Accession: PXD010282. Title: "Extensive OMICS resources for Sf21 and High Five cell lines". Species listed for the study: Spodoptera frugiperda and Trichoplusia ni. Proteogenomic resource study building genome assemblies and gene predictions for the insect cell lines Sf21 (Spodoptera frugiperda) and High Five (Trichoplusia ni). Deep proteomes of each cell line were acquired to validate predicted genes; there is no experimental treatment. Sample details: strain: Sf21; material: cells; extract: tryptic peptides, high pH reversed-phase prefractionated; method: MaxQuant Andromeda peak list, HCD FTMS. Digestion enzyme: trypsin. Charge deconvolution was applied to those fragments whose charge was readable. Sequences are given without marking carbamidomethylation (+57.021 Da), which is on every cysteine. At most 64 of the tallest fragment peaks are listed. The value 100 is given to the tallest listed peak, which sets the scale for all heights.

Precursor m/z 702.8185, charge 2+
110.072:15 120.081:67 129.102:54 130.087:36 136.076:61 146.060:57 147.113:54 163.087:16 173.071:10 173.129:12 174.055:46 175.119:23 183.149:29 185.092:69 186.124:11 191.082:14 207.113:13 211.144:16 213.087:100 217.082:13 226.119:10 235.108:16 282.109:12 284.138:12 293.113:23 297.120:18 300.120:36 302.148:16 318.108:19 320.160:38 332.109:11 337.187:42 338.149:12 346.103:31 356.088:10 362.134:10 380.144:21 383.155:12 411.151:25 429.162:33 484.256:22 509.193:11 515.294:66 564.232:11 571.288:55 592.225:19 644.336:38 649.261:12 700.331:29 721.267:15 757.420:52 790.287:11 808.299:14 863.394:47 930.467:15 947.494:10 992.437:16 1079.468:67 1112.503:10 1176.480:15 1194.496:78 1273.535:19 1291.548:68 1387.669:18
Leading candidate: IPDSEYESFW(+3.99)K (prob. 90%)
Chemical formula: C65H89N13O22 | Monoisotopic mass: 1403.6245 Da | Precursor error: -1.5 ppm | Backbone bonds with an ion: 10 of 10
Peak labels:
120.081,Imm-F
129.102,y1-H2O
130.087,y1-NH3
136.076,Imm-Y
147.113,y1
183.149,a2
185.092,int PD-CO
207.113,int SF-CO
211.144,b2
213.087,int PD
217.082,int SE
235.108,int SF
282.109,int PDS-H2O
293.113,int EY
300.120,int PDS
320.160,y2-NH3
332.109,int DSE
337.187,y2
338.149,int FW(+3.99)
362.134,int SEY-H2O
380.144,int SEY
429.162,int PDSE
484.256,y3
571.288,y4
592.225,int PDSEY
700.331,y5
721.267,int PDSEYE
863.394,y6
992.437,y7
1079.468,y8
1176.480,y9-H2O
1194.496,y9
1273.535,y10-H2O
1291.548,y10